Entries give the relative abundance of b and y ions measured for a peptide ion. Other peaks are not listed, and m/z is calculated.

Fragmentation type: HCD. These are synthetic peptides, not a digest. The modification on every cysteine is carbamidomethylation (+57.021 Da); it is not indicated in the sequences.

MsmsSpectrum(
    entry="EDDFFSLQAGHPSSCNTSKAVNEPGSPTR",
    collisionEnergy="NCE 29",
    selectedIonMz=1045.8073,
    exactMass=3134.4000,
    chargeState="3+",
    data=[
    (175.12,3,"y1"),
    (245.08,3,"b2"),
    (360.10,28,"b3"),
    (373.22,7,"y3"),
    (460.25,4,"y4"),
    (507.17,19,"b4"),
    (578.31,9,"y11++"),
    (614.33,65,"y6"),
    (621.83,6,"y12++"),
    (654.24,11,"b5"),
    (741.27,4,"b6"),
    (743.37,9,"y7"),
    (809.39,7,"y15++"),
    (852.90,8,"y16++"),
    (854.36,7,"b7"),
    (857.41,28,"y8"),
    (896.42,6,"y17++"),
    (944.94,100,"y18++"),
    (956.48,22,"y9"),
    (982.42,7,"b8"),
    (1013.47,20,"y19++"),
    (1027.52,36,"y10"),
    (1041.98,37,"y20++"),
    (1053.45,4,"b9"),
    (1077.50,52,"y21++"),
    (1090.47,7,"b20++"),
    (1110.47,4,"b10"),
    (1140.01,8,"b21++"),
    (1141.53,27,"y22++"),
    (1155.61,8,"y11"),
    (1198.07,19,"y23++"),
    (1241.59,43,"y24++"),
    (1247.53,22,"b11"),
    (1261.55,5,"b23++"),
    (1315.12,15,"y25++"),
    (1888.88,5,"y18")
]
)

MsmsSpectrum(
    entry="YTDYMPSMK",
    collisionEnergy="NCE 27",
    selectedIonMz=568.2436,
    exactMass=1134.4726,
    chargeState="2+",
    data=[
    (147.11,12,"y1"),
    (265.12,28,"b2"),
    (278.15,2,"y2"),
    (380.15,14,"b3"),
    (462.24,40,"y4"),
    (486.71,3,"y8++"),
    (543.21,3,"b4"),
    (593.28,19,"y5"),
    (756.34,24,"y6"),
    (871.37,100,"y7"),
    (972.42,45,"y8")
]
)

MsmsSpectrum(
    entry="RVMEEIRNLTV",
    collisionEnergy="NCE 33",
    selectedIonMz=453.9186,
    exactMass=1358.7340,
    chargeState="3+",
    data=[
    (118.09,52,"y1"),
    (219.13,12,"y2"),
    (387.22,15,"b3"),
    (457.75,18,"b7++"),
    (514.77,100,"b8++"),
    (516.26,9,"b4"),
    (571.31,36,"b9++"),
    (621.83,8,"b10++"),
    (645.30,21,"b5")
]
)

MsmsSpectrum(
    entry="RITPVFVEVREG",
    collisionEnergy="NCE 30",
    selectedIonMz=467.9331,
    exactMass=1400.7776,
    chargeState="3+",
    data=[
    (234.65,5,"b4++"),
    (270.19,4,"b2"),
    (344.68,6,"y6++"),
    (361.18,8,"y3"),
    (371.24,49,"b3"),
    (460.25,52,"y4"),
    (467.75,10,"y8++"),
    (567.36,96,"b5"),
    (589.29,100,"y5"),
    (599.36,4,"b10++"),
    (688.36,59,"y6"),
    (714.43,62,"b6"),
    (813.50,4,"b7"),
    (835.43,39,"y7")
]
)

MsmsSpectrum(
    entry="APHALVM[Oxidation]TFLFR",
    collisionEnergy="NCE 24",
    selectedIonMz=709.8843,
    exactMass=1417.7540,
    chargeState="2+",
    data=[
    (169.10,2,"b2"),
    (175.12,4,"y1"),
    (306.16,8,"b3"),
    (322.19,5,"y2"),
    (377.19,4,"b4"),
    (490.28,4,"b5"),
    (589.35,3,"b6"),
    (625.84,100,"y10++"),
    (674.37,9,"y11++"),
    (830.42,5,"y6"),
    (837.43,1,"b8"),
    (929.49,7,"y7"),
    (1042.58,10,"y8"),
    (1113.61,9,"y9"),
    (1250.67,5,"y10")
]
)

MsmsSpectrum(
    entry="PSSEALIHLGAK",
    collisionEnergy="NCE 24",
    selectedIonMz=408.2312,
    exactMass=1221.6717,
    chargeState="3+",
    data=[
    (147.11,21,"y1"),
    (185.09,28,"b2"),
    (218.15,7,"y2"),
    (263.16,39,"y5++"),
    (272.12,3,"b3"),
    (275.17,28,"y3"),
    (319.70,14,"y6++"),
    (376.24,8,"y7++"),
    (388.26,47,"y4"),
    (401.17,9,"b4"),
    (411.76,20,"y8++"),
    (418.22,31,"b8++"),
    (472.20,34,"b5"),
    (474.76,4,"b9++"),
    (476.28,16,"y9++"),
    (503.27,14,"b10++"),
    (519.80,60,"y10++"),
    (525.31,87,"y5"),
    (538.79,14,"b11++"),
    (563.32,100,"y11++"),
    (585.29,43,"b6"),
    (638.40,56,"y6"),
    (698.37,11,"b7"),
    (751.48,24,"y7"),
    (822.52,34,"y8"),
    (951.56,10,"y9")
]
)

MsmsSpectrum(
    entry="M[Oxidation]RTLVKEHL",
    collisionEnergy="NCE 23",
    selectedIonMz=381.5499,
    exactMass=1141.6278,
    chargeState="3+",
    data=[
    (132.10,19,"y1"),
    (259.64,4,"b4++"),
    (263.65,6,"y4++"),
    (269.16,11,"y2"),
    (304.14,2,"b2"),
    (313.19,9,"y5++"),
    (398.20,12,"y3"),
    (405.19,13,"b3"),
    (437.74,2,"b7++"),
    (506.27,100,"b8++"),
    (518.28,50,"b4"),
    (526.30,45,"y4"),
    (617.34,14,"b5"),
    (625.37,16,"y5")
]
)

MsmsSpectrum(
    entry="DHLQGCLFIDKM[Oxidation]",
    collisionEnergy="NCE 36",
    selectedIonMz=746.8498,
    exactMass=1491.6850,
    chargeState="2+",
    data=[
    (166.05,10,"y1"),
    (253.09,100,"b2"),
    (294.15,19,"y2"),
    (356.15,1,"b6++"),
    (366.18,35,"b3"),
    (409.18,17,"y3"),
    (412.69,1,"b7++"),
    (486.22,1,"b8++"),
    (494.24,10,"b4"),
    (522.26,6,"y4"),
    (551.26,5,"b5"),
    (669.33,4,"y5"),
    (689.34,2,"y11++"),
    (711.29,10,"b6"),
    (782.41,1,"y6"),
    (824.37,11,"b7"),
    (942.44,1,"y7"),
    (971.44,9,"b8"),
    (999.46,4,"y8"),
    (1084.52,3,"b9"),
    (1127.52,2,"y9"),
    (1199.55,2,"b10"),
    (1240.61,2,"y10")
]
)

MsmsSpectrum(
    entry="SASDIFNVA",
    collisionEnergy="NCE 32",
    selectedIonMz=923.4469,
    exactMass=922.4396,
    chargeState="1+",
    data=[
    (159.08,27,"b2"),
    (189.12,4,"y2"),
    (246.11,8,"b3"),
    (303.17,3,"y3"),
    (361.14,100,"b4"),
    (450.23,3,"y4"),
    (474.22,35,"b5"),
    (621.29,16,"b6"),
    (735.33,9,"b7"),
    (834.40,18,"b8")
]
)

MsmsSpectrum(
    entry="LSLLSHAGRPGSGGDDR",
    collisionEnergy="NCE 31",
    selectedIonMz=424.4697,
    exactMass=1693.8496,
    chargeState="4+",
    data=[
    (175.12,29,"y1"),
    (201.12,41,"b2"),
    (290.15,73,"y2"),
    (314.21,5,"b3"),
    (380.66,3,"y8++"),
    (390.22,1,"b8++"),
    (394.52,41,"y12+++"),
    (423.53,35,"y13+++"),
    (461.22,21,"y14+++"),
    (487.23,26,"y10++"),
    (498.92,12,"y15+++"),
    (519.22,2,"y5"),
    (522.74,77,"y11++"),
    (527.93,22,"y16+++"),
    (591.27,44,"y12++"),
    (606.25,2,"y6"),
    (634.79,100,"y13++"),
    (663.27,2,"y7"),
    (691.33,50,"y14++"),
    (747.87,1,"y15++"),
    (760.32,15,"y8"),
    (779.44,3,"b8")
]
)